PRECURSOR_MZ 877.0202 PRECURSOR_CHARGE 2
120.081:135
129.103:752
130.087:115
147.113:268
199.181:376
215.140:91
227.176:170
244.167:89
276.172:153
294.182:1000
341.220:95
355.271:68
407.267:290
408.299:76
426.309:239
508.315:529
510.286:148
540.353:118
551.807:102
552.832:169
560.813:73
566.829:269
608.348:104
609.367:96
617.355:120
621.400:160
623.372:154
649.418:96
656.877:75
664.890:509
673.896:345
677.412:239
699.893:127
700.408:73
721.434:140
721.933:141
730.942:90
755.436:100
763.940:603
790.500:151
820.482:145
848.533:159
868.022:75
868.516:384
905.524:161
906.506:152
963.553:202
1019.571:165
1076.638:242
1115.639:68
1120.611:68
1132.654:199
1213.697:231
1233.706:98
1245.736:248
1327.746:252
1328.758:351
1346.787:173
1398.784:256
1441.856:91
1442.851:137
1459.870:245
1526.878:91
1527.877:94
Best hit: IIKANHLDNIITIFK
Probability: 0.99
Elemental formula: C82H137N21O21 | Calculated monoisotopic mass: 1752.0298 Da | Precursor mass error: -2.2 ppm | Protein: Protein arginine N-methyltransferase 8 (PRMT8, Q9NR22) | Observed mass: 1752.026 Da | Residues the ladder does not order: none
Fragment ions: 294.182 (y2), 129.103 (y1-H2O), 763.940 (y13^2+), 508.315 (y4), 664.890 (b12-H2O^2+), 868.516 (precursor-NH3^2+), 199.181 (a2), 1328.758 (y11 iso1), 673.896 (b12^2+), 407.267 (y3), 566.829 (b10^2+), 147.113 (y1), 1398.784 (y12), 1327.746 (y11), 1245.736 (b11), 1459.870 (b13), 1076.638 (y9), 426.309 (b4), 677.412 (b6), 1213.697 (y10), 963.553 (y8), 1132.654 (b10), 1346.787 (b12), 227.176 (b2), 1019.571 (b9), 905.524 (b8), 621.400 (y5), 848.533 (y7), 623.372 (b11^2+), 276.172 (y2-H2O), 790.500 (b7), 510.286 (b9^2+), 820.482 (y14^2+), 721.933 (b13-H2O^2+ iso1), 721.434 (b13-H2O^2+), 1442.851 (b13-NH3), 120.081 (immonium F), 699.893 (y12^2+), 540.353 (b5), 130.087 (y1-NH3), 649.418 (a6), 341.220 (internal-NII), 1527.877 (y13 iso1), 1441.856 (b13-H2O), 1526.878 (y13), 215.140 (internal-IT), 408.299 (b4-H2O), 868.022 (precursor-H2O^2+), 355.271 (b3)

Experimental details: The sample originates from Homo sapiens. The proteins underwent trypsin digestion. Dissociation method: HCD.